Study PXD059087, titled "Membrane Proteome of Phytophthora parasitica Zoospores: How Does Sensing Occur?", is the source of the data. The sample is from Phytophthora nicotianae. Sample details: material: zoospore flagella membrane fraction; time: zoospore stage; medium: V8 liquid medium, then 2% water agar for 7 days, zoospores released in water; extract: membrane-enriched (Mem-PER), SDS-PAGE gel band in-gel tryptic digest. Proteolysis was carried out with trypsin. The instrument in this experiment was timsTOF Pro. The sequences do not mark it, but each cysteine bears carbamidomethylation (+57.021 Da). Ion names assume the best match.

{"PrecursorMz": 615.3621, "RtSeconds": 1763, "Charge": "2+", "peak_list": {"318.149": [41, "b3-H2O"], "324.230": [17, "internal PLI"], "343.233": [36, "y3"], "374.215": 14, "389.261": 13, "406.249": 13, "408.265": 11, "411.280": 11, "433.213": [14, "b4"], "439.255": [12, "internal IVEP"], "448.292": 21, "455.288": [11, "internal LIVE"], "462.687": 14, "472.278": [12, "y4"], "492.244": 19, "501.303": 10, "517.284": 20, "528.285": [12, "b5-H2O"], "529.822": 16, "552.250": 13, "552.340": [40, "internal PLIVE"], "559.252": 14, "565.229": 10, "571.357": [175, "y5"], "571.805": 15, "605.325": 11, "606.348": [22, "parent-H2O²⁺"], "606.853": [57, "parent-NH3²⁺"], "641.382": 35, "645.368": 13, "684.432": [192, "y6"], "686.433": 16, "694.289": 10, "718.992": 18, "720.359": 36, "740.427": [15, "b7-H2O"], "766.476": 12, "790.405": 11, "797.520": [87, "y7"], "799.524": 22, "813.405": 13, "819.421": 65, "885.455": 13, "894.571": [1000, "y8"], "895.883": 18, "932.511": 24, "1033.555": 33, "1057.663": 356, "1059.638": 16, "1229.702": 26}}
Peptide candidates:
#1 ATYPLIVEPVK, almost certain, 99%
Modified residues: none; Calculated monoisotopic mass: 1228.7067 Da; Bond coverage: 6 of 10; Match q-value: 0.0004; Neutral mass: 1228.710 Da
Probably mixed in: VVTLVDLETSR, charge 2, m/z 616.35; its peaks: 492.244 (y4) | 605.325 (y5) | 720.359 (y6) | 819.421 (y7) | 932.511 (y8) | 1033.555 (y9)